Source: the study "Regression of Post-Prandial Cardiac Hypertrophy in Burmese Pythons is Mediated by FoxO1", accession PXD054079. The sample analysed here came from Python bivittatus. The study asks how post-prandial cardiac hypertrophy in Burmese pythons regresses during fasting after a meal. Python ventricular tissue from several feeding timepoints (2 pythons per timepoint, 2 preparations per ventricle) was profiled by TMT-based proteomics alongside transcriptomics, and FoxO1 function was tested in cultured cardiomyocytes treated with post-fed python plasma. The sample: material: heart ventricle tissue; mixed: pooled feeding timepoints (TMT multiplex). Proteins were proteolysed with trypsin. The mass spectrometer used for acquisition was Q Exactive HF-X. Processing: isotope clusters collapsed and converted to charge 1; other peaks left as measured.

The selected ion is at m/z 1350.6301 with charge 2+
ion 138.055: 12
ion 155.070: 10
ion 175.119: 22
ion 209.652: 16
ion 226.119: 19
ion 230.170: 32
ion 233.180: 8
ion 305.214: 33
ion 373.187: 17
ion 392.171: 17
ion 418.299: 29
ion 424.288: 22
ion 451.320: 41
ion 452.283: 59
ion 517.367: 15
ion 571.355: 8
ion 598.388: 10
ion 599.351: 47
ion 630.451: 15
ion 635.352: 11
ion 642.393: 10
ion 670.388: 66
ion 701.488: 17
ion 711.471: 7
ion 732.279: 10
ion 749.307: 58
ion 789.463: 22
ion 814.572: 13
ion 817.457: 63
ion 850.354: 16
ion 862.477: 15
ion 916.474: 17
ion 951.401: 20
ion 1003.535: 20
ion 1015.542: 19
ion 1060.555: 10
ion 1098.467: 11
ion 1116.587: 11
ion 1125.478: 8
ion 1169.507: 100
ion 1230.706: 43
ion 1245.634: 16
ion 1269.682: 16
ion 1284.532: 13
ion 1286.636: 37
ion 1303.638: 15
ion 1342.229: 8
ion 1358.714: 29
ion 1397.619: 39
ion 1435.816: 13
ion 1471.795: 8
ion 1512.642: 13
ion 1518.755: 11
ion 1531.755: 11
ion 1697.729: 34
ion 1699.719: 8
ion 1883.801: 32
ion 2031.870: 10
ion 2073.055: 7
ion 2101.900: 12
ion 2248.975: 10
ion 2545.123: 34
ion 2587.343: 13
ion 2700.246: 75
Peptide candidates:
- [+304.2071]-FFAFWGQDLDAFTTPMEC[+57.0215]GR, probability 99%
Modifications: a TMTpro tag on the N-terminus and carbamidomethylation on C18
Calculated monoisotopic mass: 2699.2473 Da
Precursor error: -0.6 ppm
Stretches of unproven order: P15-E17, C18-G19
Peak assignments: 175.119 = y1, 305.214 = tag ion, 392.171 = y3, 424.288 = a1, 452.283 = b1, 571.355 = a2, 599.351 = b2, 642.393 = a3, 670.388 = b3, 732.279 = y6-17, 749.307 = y6, 789.463 = a4, 817.457 = b4, 850.354 = y7, 951.401 = y8, 1003.535 = b5, 1060.555 = b6, 1098.467 = y9, 1169.507 = y10, 1284.532 = y11, 1303.638 = b8, 1397.619 = y12, 1512.642 = y13, 1531.755 = b10, 1697.729 = y15, 1883.801 = y16, 2101.900 = y18, 2248.975 = y19, 2700.246 = prec